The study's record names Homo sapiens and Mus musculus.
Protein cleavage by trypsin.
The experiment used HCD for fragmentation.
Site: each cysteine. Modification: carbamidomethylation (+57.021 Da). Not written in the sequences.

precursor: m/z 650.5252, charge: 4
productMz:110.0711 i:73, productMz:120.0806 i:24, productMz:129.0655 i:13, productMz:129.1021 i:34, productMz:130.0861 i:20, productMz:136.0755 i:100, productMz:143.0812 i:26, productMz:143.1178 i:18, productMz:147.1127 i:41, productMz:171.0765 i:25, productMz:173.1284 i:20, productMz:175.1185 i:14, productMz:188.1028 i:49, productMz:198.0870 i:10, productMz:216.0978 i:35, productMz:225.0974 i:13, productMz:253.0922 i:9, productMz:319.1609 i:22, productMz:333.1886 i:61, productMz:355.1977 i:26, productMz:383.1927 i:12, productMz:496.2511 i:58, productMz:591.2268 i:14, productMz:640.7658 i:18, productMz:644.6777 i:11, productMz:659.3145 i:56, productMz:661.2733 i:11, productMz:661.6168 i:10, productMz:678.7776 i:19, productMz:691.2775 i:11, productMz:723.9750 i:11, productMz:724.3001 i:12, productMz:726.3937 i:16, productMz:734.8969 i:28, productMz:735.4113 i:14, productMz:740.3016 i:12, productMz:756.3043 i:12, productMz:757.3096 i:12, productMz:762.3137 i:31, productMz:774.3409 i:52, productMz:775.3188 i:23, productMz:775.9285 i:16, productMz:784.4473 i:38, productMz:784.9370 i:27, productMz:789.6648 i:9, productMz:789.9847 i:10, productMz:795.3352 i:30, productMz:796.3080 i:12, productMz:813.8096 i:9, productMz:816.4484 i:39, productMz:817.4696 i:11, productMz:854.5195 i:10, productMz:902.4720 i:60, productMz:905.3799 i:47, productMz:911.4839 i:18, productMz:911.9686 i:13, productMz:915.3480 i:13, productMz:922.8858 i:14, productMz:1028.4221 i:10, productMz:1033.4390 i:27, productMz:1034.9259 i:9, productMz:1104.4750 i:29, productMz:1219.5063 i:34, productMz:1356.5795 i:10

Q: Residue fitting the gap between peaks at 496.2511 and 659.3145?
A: Difference 163.0634, in line with tyrosine (Y) (residue mass 163.0633).

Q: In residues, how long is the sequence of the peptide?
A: It has 22 residues.

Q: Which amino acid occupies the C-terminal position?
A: R = arginine.

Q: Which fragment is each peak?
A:
110.0711 → Imm-H
136.0755 → Imm-Y
175.1185 → y1
188.1028 → a2
198.0870 → b2-H2O
216.0978 → b2
225.0974 → internal-SH
253.0922 → internal-HD
333.1886 → y3
496.2511 → y4
659.3145 → y5
661.2733 → y16³⁺
678.7776 → y11²⁺
723.9750 → y18³⁺
756.3043 → b19³⁺
757.3096 → y6-NH3
762.3137 → y19³⁺
774.3409 → y6
775.3188 → b20³⁺
795.3352 → y20³⁺
905.3799 → y7
922.8858 → y15²⁺
1033.4390 → y8
1034.9259 → y17²⁺
1104.4750 → y9
1219.5063 → y10
1356.5795 → y11

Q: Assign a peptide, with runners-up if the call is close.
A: NTVDTSHEDMIHDAQMDYYGTR (confidence 99%)